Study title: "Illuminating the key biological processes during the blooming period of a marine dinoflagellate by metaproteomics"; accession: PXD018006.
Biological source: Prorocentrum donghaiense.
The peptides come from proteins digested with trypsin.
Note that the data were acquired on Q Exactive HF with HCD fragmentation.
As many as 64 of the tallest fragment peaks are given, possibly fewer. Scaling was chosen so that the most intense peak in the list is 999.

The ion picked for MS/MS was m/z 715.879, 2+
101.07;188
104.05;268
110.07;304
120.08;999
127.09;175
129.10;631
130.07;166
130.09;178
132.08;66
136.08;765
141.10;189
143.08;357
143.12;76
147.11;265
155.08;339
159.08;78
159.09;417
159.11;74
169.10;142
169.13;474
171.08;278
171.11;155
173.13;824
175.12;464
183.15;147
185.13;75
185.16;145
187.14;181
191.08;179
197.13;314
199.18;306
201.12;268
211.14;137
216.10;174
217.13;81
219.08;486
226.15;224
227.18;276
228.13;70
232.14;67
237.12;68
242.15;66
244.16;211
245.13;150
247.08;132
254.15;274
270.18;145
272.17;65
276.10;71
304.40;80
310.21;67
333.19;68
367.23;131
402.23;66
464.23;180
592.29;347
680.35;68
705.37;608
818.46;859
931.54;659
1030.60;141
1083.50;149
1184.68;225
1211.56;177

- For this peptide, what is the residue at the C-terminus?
  Arginine, symbol R.

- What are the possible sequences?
  DMGPVLLIQMTGR
P(correct): 99%
Could also be: nothing close

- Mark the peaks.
  101.07 is Imm-Q | 104.05 is Imm-M | 175.12 is y1 | 219.08 is a2 | 232.14 is y2 | 247.08 is b2 | 254.15 is GPV internal | 276.10 is a3 | 310.21 is PVL internal | 333.19 is y3 | 367.23 is GPVL internal | 464.23 is y4 | 592.29 is y5 | 705.37 is y6 | 818.46 is y7 | 931.54 is y8 | 1030.60 is y9 | 1184.68 is y11

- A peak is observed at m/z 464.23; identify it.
  The peak at m/z 464.23 comes from y4, that is, the last 4 residues (MTGR), charge 1+.